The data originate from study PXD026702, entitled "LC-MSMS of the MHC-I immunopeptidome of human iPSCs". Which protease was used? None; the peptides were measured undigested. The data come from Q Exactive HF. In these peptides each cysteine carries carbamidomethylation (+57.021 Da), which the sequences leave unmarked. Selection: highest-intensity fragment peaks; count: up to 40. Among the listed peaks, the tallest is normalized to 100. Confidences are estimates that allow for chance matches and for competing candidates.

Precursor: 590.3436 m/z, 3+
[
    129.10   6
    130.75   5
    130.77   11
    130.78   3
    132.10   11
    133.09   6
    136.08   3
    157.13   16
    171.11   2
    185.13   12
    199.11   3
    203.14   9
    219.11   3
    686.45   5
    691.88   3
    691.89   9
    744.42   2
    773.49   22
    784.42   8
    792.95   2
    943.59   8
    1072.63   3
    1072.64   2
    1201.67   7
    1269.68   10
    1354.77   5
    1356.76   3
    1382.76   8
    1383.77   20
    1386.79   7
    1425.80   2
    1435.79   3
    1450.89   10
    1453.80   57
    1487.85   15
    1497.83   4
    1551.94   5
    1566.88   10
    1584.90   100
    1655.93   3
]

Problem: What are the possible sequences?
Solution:
* LAPTGKEEGLSTRLLAL (prob. 99%)

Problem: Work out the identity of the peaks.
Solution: 132.10 = y1; 157.13 = a2; 171.11 = int GL; 185.13 = b2; 199.11 = int PT; 203.14 = y2; 686.45 = y6; 744.42 = y14²⁺; 773.49 = y7; 792.95 = y15²⁺; 943.59 = y9; 1072.64 = y10; 1201.67 = y11; 1386.79 = y13; 1425.80 = a14; 1435.79 = b14-H2O; 1453.80 = b14; 1487.85 = y14; 1566.88 = b15; 1584.90 = y15; 1655.93 = y16

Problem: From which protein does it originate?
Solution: Vesicle-associated membrane protein-associated protein B/C (VAPB, O95292), residues 211 to 227.

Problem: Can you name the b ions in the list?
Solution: b2, b14 and b15.

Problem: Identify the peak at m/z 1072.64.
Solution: The ion observed at m/z 1072.64 is y10. It represents the last 10 residues (EGLSTRLLAL), charge 1+.

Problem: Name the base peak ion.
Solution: The peak at m/z 1584.90 is assigned to y15, which represents the last 15 residues (PTGKEEGLSTRLLAL), charge 1+.